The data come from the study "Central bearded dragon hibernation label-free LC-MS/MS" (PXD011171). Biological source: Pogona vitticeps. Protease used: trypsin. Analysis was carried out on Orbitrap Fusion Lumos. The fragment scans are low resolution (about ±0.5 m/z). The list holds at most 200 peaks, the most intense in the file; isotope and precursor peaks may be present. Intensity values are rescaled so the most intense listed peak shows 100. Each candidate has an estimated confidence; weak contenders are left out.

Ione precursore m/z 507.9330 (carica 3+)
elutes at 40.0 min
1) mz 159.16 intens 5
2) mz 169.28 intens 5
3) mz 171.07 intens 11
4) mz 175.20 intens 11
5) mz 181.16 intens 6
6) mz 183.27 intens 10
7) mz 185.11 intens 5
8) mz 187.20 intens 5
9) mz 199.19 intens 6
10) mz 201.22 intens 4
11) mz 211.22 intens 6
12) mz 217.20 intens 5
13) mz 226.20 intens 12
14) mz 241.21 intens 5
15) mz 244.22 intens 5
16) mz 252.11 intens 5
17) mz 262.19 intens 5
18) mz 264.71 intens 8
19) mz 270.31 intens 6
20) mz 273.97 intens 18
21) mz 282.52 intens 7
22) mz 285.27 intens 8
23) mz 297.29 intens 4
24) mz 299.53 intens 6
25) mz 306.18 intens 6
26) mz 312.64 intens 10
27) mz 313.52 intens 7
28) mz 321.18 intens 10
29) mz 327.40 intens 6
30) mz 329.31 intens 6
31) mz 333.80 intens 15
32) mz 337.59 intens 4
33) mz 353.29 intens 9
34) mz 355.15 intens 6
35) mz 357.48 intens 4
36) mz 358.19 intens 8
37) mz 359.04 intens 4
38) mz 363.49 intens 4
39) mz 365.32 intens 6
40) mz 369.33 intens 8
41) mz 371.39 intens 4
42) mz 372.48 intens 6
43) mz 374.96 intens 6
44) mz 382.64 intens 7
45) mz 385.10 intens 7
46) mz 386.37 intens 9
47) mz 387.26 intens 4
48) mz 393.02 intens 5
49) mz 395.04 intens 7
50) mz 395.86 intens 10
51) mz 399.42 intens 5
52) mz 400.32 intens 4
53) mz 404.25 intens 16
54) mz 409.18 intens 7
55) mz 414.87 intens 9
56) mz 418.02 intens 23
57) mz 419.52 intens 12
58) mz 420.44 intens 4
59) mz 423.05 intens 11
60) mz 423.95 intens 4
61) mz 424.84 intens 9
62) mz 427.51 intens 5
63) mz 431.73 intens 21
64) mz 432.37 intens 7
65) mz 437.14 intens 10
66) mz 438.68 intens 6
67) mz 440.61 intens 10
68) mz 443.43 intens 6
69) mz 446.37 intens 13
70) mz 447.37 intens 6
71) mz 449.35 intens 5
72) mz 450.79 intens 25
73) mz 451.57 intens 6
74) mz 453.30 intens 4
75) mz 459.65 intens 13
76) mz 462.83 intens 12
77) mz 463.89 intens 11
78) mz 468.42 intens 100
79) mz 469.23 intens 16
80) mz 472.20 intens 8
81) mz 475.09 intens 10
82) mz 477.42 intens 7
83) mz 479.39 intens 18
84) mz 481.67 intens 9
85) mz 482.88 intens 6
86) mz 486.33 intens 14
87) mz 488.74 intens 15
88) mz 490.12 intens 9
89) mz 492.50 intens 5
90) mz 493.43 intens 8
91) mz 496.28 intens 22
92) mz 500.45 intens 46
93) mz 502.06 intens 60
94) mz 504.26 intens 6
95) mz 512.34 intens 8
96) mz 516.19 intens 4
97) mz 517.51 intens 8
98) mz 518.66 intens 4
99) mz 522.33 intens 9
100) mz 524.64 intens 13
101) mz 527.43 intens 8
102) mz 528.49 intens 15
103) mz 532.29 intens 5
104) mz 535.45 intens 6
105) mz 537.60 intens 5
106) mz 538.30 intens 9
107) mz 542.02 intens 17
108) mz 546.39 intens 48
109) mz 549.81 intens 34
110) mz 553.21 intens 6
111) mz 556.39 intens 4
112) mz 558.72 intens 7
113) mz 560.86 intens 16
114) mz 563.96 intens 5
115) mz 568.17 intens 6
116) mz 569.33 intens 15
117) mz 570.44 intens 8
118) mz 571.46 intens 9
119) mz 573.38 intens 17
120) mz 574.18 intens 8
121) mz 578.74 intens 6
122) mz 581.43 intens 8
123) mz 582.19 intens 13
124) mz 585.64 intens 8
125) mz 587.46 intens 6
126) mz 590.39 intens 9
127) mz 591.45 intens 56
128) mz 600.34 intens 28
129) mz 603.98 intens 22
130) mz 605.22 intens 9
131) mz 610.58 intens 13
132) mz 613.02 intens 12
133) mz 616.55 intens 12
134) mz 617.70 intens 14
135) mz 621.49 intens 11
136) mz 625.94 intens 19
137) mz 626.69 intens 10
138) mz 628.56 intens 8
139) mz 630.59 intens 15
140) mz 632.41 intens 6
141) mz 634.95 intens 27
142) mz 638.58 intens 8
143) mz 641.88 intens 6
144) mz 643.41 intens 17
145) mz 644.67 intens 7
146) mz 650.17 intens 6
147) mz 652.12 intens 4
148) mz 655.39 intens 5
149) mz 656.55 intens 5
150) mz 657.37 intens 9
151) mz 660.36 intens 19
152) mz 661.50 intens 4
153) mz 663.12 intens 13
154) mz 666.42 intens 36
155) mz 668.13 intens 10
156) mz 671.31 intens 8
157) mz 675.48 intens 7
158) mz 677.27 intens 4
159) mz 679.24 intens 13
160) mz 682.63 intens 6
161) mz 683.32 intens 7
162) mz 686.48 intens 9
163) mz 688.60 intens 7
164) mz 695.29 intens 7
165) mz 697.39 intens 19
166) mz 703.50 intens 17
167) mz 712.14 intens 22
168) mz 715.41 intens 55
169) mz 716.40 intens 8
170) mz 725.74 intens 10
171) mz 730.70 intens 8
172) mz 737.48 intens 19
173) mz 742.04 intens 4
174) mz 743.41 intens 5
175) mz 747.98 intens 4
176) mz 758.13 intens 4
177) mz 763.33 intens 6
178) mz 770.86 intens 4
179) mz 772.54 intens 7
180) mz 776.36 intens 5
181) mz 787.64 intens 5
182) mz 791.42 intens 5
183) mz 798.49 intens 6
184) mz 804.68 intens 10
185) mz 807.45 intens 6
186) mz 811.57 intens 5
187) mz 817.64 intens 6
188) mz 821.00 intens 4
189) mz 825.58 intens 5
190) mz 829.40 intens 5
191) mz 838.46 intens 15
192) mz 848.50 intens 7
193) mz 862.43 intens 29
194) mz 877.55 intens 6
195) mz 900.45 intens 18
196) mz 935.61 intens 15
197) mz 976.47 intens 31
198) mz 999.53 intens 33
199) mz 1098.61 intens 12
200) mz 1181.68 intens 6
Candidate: VARLC(+57.02)DFNPKSSK - 99%
PTMs: carbamidomethylation on C5
Precursor mass error: +0.1 ppm
Protein match: Clathrin light chain (CLTA, A0A6J0TFA1)
Location: 214-226
Measured neutral mass: 1520.777 Da
Assigned peaks:
321.18  y3
449.35  y4
546.39  y5
660.36  y6
807.45  y7
404.25  y7^2
542.02  y9^2
712.14  y12^2
171.07  b2
600.34  b5
715.41  b6
862.43  b7
431.73  b7^2
976.47  b8
488.74  b8^2
697.39  b6-H2O
502.06  precursor-H2O^3
661.50  y6+i
716.40  b6+i